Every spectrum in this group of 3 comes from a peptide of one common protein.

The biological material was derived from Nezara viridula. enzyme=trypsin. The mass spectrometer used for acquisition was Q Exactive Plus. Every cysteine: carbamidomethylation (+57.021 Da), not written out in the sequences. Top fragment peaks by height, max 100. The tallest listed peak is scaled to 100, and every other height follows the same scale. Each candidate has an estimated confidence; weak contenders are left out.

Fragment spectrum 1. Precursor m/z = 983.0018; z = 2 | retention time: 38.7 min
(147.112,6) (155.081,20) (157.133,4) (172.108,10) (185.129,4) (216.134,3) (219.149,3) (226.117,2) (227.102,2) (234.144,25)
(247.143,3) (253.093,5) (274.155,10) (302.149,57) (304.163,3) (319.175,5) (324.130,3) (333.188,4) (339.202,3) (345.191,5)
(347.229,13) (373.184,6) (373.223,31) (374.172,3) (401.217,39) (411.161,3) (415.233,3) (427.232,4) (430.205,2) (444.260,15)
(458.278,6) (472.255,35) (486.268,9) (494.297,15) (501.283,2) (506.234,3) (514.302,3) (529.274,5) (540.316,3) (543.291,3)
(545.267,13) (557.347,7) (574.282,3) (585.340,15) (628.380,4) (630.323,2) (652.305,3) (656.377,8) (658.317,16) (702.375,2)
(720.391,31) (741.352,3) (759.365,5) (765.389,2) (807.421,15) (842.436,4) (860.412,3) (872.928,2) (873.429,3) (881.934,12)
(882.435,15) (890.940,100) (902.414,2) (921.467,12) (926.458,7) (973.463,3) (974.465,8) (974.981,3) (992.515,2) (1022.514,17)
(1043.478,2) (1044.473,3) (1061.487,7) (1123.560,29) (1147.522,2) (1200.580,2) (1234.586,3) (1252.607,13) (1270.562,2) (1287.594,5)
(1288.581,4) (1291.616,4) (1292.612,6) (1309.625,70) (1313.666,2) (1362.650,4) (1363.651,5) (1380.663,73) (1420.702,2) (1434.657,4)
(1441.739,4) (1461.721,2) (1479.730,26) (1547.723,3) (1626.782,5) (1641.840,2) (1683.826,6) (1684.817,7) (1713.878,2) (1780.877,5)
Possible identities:
* LAPGFVAGETTNSPEFLSK | secure, 99%
Ion assignments:
147.112 → y1
234.144 → y2
347.229 → y3
494.297 → y4
720.391 → y6
807.421 → y7
921.467 → y8
1022.514 → y9
1123.560 → y10
1252.607 → y11
1309.625 → y12
1380.663 → y13
1479.730 → y14
1683.826 → y16
1780.877 → y17
890.940 → y17(2+)
926.458 → y18(2+)
185.129 → b2
339.202 → b4
486.268 → b5
585.340 → b6
656.377 → b7
842.436 → b9
216.134 → y2-18
702.375 → y6-18
1234.586 → y11-18
1291.616 → y12-18
1362.650 → y13-18
1461.721 → y14-18
881.934 → y17-18(2+)
882.435 → y17-17(2+)
157.133 → a2
458.278 → a5
557.347 → a6
628.380 → a7
155.081 → int. PG
219.149 → int. FV-28
226.117 → int. APG
227.102 → int. PE
247.143 → int. FV
302.149 → int. PGF
304.163 → int. GFV
373.184 → int. APGF
374.172 → int. PEF
401.217 → int. PGFV
472.255 → int. PGFVA
529.274 → int. PGFVAG
574.282 → int. PEFLS
1363.651 → y13-18 13C
1684.817 → y16 13C

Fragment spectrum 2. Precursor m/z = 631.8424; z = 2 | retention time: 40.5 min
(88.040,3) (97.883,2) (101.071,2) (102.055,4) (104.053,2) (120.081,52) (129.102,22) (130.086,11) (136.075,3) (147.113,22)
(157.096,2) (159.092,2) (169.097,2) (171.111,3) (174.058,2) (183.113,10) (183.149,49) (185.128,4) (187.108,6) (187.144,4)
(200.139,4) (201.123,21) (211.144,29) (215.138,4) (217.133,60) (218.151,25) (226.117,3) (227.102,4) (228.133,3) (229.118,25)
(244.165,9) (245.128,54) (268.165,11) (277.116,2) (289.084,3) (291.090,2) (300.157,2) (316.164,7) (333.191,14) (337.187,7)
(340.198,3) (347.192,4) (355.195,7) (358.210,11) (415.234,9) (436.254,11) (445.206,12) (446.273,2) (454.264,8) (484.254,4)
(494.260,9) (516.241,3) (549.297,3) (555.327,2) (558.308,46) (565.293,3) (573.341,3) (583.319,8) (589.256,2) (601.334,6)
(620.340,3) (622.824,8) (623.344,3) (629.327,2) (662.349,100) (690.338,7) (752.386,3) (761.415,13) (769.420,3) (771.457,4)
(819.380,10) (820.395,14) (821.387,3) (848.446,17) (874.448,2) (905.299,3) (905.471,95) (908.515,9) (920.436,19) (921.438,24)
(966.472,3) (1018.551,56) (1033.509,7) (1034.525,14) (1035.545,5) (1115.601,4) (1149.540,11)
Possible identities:
* FPLGSVPAFEAK | secure, 99%
Ion assignments:
147.113 → y1
218.151 → y2
347.192 → y3
494.260 → y4
565.293 → y5
662.349 → y6
761.415 → y7
848.446 → y8
905.471 → y9
1018.551 → y10
1115.601 → y11
558.308 → y11(2+)
245.128 → b2
358.210 → b3
415.234 → b4
601.334 → b6
769.420 → b8
129.102 → y1-18
130.086 → y1-17
200.139 → y2-18
201.123 → y2-17
549.297 → y11-18(2+)
340.198 → b3-18
484.254 → b5-18
583.319 → b6-18
217.133 → a2
573.341 → a6
169.097 → int. PA
171.111 → int. LG
183.149 → int. PL-28
187.108 → int. SV
211.144 → int. PL
268.165 → int. PLG
277.116 → int. FE
316.164 → int. PAF
355.195 → int. PLGS
445.206 → int. PAFE
454.264 → int. PLGSV
516.241 → int. PAFEA
102.055 → imm. E
120.081 → imm. F

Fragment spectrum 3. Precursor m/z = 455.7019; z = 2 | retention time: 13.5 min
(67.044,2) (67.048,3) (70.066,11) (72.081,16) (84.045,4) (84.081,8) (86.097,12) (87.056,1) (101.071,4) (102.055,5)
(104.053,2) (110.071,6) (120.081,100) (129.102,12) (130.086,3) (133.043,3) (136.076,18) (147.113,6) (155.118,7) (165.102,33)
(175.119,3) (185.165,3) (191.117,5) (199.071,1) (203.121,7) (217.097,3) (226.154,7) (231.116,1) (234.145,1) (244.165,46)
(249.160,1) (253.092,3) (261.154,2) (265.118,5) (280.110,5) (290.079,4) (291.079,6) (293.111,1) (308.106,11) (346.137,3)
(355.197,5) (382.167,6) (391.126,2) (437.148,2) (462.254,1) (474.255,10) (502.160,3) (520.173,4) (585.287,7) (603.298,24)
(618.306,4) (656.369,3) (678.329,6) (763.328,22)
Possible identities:
* FCETEPK | secure, 99%
Ion assignments:
147.113 → y1
244.165 → y2
474.255 → y4
603.298 → y5
763.328 → y6
382.167 → y6(2+)
308.106 → b2
437.148 → b3
129.102 → y1-18
130.086 → y1-17
226.154 → y2-18
355.197 → y3-18
585.287 → y5-18
280.110 → a2
290.079 → int. CE
391.126 → int. CET
520.173 → int. CETE
70.066 → imm. P
84.045 → imm. E-18
84.081 → imm. K-17
102.055 → imm. E
120.081 → imm. F
133.043 → imm. C(cam)

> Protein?
Elongation factor 1-gamma (NEZAVI_LOCUS11495, A0A9P0MRW8).

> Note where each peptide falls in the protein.
LAPGFVAGETTNSPEFLSK (27-45), FPLGSVPAFEAK (46-57), FCETEPK (202-208).

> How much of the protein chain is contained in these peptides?
9% of the sequence (38 out of 423 residues).